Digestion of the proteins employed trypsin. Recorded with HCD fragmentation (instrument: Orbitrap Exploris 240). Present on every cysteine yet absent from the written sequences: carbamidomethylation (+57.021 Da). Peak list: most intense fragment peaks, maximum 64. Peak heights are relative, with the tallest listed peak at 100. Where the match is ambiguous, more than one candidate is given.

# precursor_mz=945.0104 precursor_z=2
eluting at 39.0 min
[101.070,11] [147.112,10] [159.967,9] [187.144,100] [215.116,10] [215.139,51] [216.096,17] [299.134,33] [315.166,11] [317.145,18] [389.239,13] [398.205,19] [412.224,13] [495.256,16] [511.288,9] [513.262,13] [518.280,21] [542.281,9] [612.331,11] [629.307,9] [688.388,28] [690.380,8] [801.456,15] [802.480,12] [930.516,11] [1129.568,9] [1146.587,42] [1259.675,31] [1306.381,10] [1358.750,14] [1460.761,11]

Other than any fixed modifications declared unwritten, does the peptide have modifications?
The answer is no.

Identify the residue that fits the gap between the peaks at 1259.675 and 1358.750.
The peaks are 99.075 apart, matching valine (V) with residue mass 99.068.

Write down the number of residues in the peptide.
It has 18 residues.

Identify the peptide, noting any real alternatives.
TLTGGTVISEEIGLELEK
Assignment confidence: 0.99

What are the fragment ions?
a2 (187.144), b2 (215.139), y10 (1146.587), y11 (1259.675), y6 (688.388), y4 (518.280), int. TGGT (317.145), int. TGG (216.096), y12 (1358.750), b5-H2O (412.224), b6-H2O (513.262), y3 (389.239), b7-H2O (612.331), int. GGTV (315.166), y8 (930.516), y1 (147.112), y10-NH3 (1129.568)

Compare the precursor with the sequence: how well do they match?
Using the theoretical m/z of 945.0093, one obtains an error of +1.1 ppm.